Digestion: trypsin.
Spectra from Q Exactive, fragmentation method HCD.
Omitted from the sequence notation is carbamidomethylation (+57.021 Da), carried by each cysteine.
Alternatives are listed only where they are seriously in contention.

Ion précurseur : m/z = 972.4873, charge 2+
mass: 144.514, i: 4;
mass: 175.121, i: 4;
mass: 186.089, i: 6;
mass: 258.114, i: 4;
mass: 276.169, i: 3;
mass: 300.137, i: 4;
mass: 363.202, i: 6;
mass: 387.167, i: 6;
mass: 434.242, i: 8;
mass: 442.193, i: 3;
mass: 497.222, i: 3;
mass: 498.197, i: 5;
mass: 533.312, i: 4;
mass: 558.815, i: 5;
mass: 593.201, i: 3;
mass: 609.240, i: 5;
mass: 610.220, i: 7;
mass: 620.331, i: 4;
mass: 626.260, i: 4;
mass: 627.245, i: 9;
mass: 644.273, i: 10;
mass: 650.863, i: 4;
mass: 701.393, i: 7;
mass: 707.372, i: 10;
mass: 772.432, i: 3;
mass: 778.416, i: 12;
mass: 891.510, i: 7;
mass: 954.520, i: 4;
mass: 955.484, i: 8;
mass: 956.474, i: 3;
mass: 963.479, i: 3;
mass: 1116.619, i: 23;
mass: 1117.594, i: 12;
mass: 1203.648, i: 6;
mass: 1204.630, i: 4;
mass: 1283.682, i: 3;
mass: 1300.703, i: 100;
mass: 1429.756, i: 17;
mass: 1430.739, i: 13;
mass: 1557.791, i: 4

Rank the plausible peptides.
ANNSQEPSPQLASSVASTR (prob. 0.99)

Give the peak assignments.
175.121 -> y1, 186.089 -> b2, 258.114 -> int QE, 276.169 -> y2, 300.137 -> b3, 363.202 -> y3, 387.167 -> b4, 434.242 -> y4, 497.222 -> b5-H2O, 498.197 -> b5-NH3, 533.312 -> y5, 558.815 -> y11^2, 626.260 -> b6-H2O, 627.245 -> b6-NH3, 644.273 -> b6, 650.863 -> y13^2, 707.372 -> y7, 778.416 -> y8, 891.510 -> y9, 963.479 -> precursor-H2O^2, 1116.619 -> y11, 1203.648 -> y12, 1283.682 -> y13-NH3, 1300.703 -> y13, 1429.756 -> y14, 1557.791 -> y15

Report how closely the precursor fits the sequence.
Using the theoretical m/z of 972.4745, one obtains an error of +13.2 ppm.

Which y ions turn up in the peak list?
y1, y2, y3, y4, y5, y7, y8, y9, y11, y12, y13, y14 and y15.

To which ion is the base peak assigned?
The ion y13 gives the peak at m/z 1300.703; it corresponds to the last 13 residues (PSPQLASSVASTR), charge 1+.